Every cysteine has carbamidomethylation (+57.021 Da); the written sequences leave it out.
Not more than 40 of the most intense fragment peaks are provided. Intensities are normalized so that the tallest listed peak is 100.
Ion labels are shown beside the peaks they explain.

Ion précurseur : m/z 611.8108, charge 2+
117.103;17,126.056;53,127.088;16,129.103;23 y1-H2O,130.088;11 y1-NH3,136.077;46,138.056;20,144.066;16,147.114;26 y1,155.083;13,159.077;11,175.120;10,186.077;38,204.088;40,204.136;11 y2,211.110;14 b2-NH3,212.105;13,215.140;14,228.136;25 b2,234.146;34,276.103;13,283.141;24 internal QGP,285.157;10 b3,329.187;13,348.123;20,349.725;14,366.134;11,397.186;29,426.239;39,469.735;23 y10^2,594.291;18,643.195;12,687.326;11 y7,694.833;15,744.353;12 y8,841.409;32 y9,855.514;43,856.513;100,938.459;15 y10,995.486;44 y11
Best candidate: VQGPPGPAGEEGK (confidence 99%)
PTMs: none
Calculated mass: 1221.5990 Da
Share of listed intensity explained: 30%
Cleavages seen: 7 of 12
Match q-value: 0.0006
Specificity: one end was not made by the enzyme
Order taken from the database: V1-Q2, P7-E11

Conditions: Derived from Homo sapiens. Recorded for this sample: material: explant culture medium; clinical group: normal (Collins grade 0-1); treatment: mechanical injury + TNF-alpha/IL-6/sIL-6R; dose: 60% strain impact; 25 ng/mL TNF-alpha + 50 ng/mL IL-6 + 250 ng/mL sIL-6R; time: pooled medium days 3-21; medium: low-glucose phenol red-free DMEM. The protease used was trypsin. Peptides were fragmented with HCD and the spectra were recorded on Q Exactive HF-X.